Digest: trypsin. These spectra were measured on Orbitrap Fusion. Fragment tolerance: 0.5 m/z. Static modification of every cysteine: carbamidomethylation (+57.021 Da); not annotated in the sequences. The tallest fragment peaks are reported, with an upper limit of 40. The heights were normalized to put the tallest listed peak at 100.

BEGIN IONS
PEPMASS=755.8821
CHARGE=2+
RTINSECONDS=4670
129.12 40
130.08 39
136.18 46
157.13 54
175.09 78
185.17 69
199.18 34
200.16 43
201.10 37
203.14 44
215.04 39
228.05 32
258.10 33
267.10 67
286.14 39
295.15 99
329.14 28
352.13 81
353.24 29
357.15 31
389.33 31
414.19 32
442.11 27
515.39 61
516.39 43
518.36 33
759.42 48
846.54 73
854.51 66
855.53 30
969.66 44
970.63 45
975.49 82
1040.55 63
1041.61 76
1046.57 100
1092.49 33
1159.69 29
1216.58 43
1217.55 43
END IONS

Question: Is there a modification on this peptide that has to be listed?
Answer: Yes (oxidation on M1).

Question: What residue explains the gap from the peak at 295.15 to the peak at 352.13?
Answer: A residue mass of 57.02, that of glycine (G), matches the observed gap of 56.98.

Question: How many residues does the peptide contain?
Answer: 14 residues long.

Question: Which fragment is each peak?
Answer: 175.09 [y1] | 389.33 [y3] | 518.36 [y4] | 759.42 [y7] | 846.54 [y8] | 975.49 [y9] | 1046.57 [y10] | 1159.69 [y11] | 1216.58 [y12] | 295.15 [b2] | 352.13 [b3] | 157.13 [y1-H2O] | 267.10 [a2]

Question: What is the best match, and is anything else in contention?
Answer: M[+15.9949]FGLAESGLAETLR
Confidence: 99%
Runners-up: -